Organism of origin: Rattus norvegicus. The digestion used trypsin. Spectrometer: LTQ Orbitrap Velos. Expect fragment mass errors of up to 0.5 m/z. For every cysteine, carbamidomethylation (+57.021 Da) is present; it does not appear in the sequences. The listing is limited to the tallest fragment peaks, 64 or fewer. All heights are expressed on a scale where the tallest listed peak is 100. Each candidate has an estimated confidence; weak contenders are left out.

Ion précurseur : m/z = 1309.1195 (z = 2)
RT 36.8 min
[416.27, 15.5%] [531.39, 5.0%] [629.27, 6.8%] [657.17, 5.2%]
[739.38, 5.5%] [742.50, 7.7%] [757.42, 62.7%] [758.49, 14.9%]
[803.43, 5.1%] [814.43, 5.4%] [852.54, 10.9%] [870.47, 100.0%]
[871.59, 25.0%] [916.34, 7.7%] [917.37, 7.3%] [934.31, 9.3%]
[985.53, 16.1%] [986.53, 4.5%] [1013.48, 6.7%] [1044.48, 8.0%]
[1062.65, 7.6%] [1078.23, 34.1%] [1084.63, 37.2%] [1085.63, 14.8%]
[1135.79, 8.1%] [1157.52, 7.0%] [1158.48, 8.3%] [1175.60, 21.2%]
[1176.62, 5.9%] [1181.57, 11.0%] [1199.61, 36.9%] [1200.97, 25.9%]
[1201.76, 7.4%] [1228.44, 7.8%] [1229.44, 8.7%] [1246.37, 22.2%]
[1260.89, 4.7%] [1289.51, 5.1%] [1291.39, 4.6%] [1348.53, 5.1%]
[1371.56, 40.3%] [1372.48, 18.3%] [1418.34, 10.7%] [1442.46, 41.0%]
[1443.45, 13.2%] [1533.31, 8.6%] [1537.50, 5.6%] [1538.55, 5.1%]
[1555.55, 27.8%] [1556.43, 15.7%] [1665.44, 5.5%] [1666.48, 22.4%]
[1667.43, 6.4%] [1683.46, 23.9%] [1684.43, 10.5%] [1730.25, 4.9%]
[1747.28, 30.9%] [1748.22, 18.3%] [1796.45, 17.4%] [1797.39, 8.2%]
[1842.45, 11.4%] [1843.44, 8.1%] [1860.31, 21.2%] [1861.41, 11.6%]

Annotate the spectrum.
416.27 = y3, 531.39 = y4, 739.38 = y6-H2O, 757.42 = y6, 758.49 = y6 isotope, 803.43 = b7-H2O, 852.54 = y7-H2O, 870.47 = y7, 871.59 = y7 isotope, 916.34 = b8-H2O, 934.31 = b8, 985.53 = y8, 986.53 = y8 isotope, 1013.48 = y18 2+, 1044.48 = b9-H2O, 1062.65 = b9, 1078.23 = y19 2+, 1084.63 = y9, 1085.63 = y9 isotope, 1135.79 = y20 2+, 1157.52 = b10-H2O, 1158.48 = b10-NH3, 1175.60 = b10, 1176.62 = b10 isotope, 1181.57 = y10-H2O, 1199.61 = y10, 1200.97 = y21 2+, 1228.44 = b11-H2O, 1229.44 = b11-NH3, 1246.37 = b11, 1371.56 = y12, 1372.48 = y12 isotope, 1418.34 = b13, 1442.46 = y13, 1443.45 = y13 isotope, 1555.55 = y14, 1556.43 = y14 isotope

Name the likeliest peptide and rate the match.
SEMDETQIQLAGDDVDLPEDLRK (99%)